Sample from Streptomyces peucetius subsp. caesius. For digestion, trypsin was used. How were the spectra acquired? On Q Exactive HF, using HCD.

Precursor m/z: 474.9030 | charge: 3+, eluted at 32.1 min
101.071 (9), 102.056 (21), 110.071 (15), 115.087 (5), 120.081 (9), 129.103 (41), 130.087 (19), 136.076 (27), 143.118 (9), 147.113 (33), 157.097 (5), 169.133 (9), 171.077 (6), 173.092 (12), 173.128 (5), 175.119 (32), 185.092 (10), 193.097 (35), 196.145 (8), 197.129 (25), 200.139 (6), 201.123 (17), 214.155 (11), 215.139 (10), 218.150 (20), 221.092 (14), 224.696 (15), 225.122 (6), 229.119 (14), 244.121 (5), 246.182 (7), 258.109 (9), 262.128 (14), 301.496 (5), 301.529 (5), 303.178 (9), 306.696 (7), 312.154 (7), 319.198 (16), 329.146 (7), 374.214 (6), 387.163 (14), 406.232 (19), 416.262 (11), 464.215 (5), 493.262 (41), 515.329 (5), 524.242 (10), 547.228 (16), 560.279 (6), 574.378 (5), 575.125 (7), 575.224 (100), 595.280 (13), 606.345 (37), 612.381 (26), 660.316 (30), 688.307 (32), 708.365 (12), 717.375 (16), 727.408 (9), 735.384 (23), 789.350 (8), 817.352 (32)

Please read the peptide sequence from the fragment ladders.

The precursor at m/z 474.9030, charge 3+, has a neutral mass of 1421.687 Da.

y series from the C-terminal end, starting value H2O + H+ (19.018):
y1 147.113: +128.095 = K
y2 218.150: +71.037 = A
y3 319.198: +101.048 = T
y4 406.232: +87.034 = S
y5 493.262: +87.030 = S
y6 606.345: +113.083 = L/I
y7 735.384: +129.039 = E
The last y ion falls 687.31 short of MH+, which corresponds to residues not identified by this step

Take a proton (1.007) as the start and read the b series from the N-terminus:
b(n) 387.163: +386.156 = residues not identified by this step
b(n) 575.224: +188.061 = tentatively G + M, or S + T, order unknown
b(n) 688.307: +113.083 = L/I
b(n) 817.352: +129.045 = E

That gives (386.156 Da)(188.061 Da)LELSSTAK; these steps do not settle the rest. L = Leu or Ile.

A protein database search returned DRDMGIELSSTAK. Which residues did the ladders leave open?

The gap of 386.156 is DRD, calculated 386.155.
The gap of 188.061 is MG, calculated 188.062.
Peptide mass: 1421.682 Da (calculated).

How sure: 99%
Fragment matches: 575.22 -> b5, 129.10 -> y1-H2O, 493.26 -> y5, 606.35 -> y6, 147.11 -> y1, 688.31 -> b6, 817.35 -> b7, 660.32 -> a6, 735.38 -> y7, 102.06 -> Imm-E, 218.15 -> y2, 406.23 -> y4, 130.09 -> y1-NH3, 201.12 -> y2-NH3, 717.38 -> y7-H2O, 547.23 -> a5, 319.20 -> y3, 387.16 -> b3, 173.09 -> int TA, 200.14 -> y2-H2O